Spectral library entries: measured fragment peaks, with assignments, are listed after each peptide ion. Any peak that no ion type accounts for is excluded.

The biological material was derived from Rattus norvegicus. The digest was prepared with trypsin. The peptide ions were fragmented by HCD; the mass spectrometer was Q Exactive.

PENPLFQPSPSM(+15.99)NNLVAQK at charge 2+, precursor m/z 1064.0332
183.149 9 internal-PL-CO
211.144 18 internal-PL
227.103 17 b2
258.145 8 y2-NH3
276.134 7 internal-FQ
325.188 12 internal-NPL
341.146 63 b3
346.208 29 y3
358.211 15 internal-PLF
438.200 13 b4
445.274 12 y4
486.272 32 internal-PLFQ
523.286 19 a5
534.254 13 b5-NH3
551.279 24 b5
670.352 13 a6
681.325 16 b6-NH3
698.353 38 b6
715.370 11 y13++
809.377 14 b7-NH3
826.405 44 b7
1053.567 12 y10-CH4SO
1117.568 24 y10
1237.655 46 y12-CH4SO
1283.628 12 y12-H2O
1301.651 100 y12
1412.694 28 y13-NH3
1429.701 9 y13
1576.748 15 y14
ID confidence: 95%

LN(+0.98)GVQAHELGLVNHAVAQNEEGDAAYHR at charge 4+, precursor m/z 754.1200
175.119 25 y1
201.124 80 a2
229.118 36 b2
244.093 14 internal-NE
312.178 18 y2
475.241 31 y3
546.277 38 y4
617.314 47 y5
721.363 12 b7
732.343 21 y6
757.332 10 y14-NH3++
777.905 13 b15++
789.364 100 y7
827.432 19 b16++
862.961 21 b17++
918.405 51 y8
926.987 18 b18++
984.002 20 b19++
1047.441 13 y9
1161.490 10 y10
ID confidence: 95%

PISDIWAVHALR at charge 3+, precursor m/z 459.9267
159.092 61 imm(W)
175.119 42 y1
183.149 100 a2
211.144 17 b2
316.150 24 internal-ISD
359.241 34 y3
413.205 23 b4
496.299 66 y4
595.368 36 y5
666.407 71 y6
852.492 53 y7
ID confidence: 99%